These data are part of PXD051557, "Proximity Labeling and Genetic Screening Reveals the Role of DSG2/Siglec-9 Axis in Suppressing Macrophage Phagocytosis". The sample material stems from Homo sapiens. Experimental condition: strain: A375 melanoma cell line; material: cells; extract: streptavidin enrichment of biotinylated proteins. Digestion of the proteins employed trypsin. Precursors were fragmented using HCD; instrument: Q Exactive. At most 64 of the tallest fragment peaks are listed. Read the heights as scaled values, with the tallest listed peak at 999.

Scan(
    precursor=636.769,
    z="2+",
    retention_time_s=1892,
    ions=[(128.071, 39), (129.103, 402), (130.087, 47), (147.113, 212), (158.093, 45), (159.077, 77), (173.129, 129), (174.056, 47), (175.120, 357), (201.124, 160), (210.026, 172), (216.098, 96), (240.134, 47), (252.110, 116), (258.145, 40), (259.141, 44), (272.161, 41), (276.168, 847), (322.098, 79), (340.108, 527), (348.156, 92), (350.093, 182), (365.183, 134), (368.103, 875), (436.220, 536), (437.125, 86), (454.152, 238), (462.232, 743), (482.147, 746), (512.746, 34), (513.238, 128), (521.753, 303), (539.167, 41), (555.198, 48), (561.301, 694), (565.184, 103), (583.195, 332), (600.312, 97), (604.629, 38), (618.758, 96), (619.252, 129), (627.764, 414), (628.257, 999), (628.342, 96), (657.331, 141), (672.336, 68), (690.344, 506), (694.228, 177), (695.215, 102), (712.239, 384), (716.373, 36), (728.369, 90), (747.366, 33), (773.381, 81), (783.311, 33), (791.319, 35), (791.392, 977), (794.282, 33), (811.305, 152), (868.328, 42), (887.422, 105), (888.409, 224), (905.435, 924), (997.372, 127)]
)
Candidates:
1) C[Pyro-carbamidomethyl]SHNTEVGETR - favoured
Measured neutral mass: 1271.523 Da
Fragment assignments:
- 628.257: parent-NH3(2+)
- 791.392: y7
- 905.435: y8
- 368.103: b3
- 276.168: y2
- 482.147: b4
- 462.232: y4
- 561.301: y5
- 340.108: a3
- 690.344: y6
- 627.764: parent-H2O(2+)
- 712.239: b6
- 175.120: y1
- 583.195: b5
- 521.753: y9(2+)
- 454.152: a4
- 888.409: y8-NH3
- 350.093: b3-H2O
- 694.228: b6-H2O
- 811.305: b7
- 513.238: y9-NH3(2+)
- 997.372: b9
- 252.110: int(HN)
- 887.422: y8-H2O
- 565.184: b5-H2O
- 695.215: b6-NH3
- 216.098: int(NT)
- 773.381: y7-H2O
- 672.336: y6-H2O
- 555.198: a5
- 158.093: y1-NH3
- 259.141: y2-NH3
- 868.328: b8
- 512.746: y9-H2O(2+)
- 783.311: a7
- 794.282: b7-NH3